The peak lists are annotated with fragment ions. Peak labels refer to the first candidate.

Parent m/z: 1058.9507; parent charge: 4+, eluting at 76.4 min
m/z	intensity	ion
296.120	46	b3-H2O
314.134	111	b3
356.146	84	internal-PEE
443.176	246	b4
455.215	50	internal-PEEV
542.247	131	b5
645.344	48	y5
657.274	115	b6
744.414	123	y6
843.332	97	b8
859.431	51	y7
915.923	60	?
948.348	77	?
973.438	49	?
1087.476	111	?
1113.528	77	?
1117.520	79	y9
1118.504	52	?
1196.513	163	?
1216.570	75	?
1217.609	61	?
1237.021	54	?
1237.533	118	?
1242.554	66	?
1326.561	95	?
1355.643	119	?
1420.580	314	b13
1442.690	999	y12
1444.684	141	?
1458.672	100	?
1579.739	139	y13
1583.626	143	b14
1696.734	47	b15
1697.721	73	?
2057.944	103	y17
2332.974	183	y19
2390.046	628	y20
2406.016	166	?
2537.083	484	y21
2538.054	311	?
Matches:
1. SPEEVDGEKGNYDYLM(ox)GC(cam)DLDYSHPEVEEDVLNWGR (prob. 90%)
Modifications: oxidation on M16 and carbamidomethylation on C18; Elemental formula: C181H262N46O68S2; Share of listed intensity explained: 68%; Bonds covered: 17 of 35; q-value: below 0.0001; Taxon: Sordaria macrospora; Precursor neutral mass: 4231.774 Da

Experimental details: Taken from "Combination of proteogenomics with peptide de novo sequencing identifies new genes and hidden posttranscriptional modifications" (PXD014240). The sample derives from Sordaria macrospora. Experimental condition: strain: R19027 (wild type); genotype: wild type; genome: PRJNA391581; material: mycelium; time: 7 days; medium: BMM liquid medium; method: trypsin digestion, pH 8. enzyme=trypsin.